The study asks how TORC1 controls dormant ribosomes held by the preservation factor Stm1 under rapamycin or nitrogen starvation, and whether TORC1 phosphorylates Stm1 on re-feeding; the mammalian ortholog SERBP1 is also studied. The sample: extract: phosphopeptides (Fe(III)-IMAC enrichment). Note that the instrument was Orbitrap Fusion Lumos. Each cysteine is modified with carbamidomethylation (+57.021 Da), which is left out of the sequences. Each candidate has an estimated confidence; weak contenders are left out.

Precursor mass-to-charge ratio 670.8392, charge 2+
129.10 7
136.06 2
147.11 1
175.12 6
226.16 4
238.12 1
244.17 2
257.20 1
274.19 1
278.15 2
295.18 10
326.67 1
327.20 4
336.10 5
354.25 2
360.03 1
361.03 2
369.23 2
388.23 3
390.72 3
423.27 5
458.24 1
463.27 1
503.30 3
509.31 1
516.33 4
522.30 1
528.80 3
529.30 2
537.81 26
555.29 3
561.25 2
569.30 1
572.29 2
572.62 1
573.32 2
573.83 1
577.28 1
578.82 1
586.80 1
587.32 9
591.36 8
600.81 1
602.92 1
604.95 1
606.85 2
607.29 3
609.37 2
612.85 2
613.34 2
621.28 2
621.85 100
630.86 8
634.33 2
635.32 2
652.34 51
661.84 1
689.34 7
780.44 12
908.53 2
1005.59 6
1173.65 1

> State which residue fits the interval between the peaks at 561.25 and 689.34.
It works out to 128.09, which fits lysine (K) (residue mass 128.09).

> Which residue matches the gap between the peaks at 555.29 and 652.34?
The gap equals 97.05 and corresponds to proline (P), which has a residue mass of 97.05.

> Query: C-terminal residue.
Arginine, i.e. R.

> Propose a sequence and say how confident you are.
PAS(ph)PKKPPPGER, probability 0.99

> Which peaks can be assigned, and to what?
175.12,y1
226.16,int(PK)
238.12,b3-H3PO4
257.20,int(KK)
326.67,y6^2
336.10,b3
354.25,int(PKK)
390.72,y7^2
458.24,y4
463.27,b5-H3PO4
503.30,y9^2
537.81,y10-H3PO4^2
555.29,y5
561.25,b5
586.80,y10^2
591.36,b6-H3PO4
621.85,prec-H3PO4^2
634.33,y6-H2O
635.32,y6-NH3
652.34,y6
661.84,prec-H2O^2
689.34,b6
780.44,y7
908.53,y8
1005.59,y9

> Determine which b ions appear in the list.
b3, b5 and b6.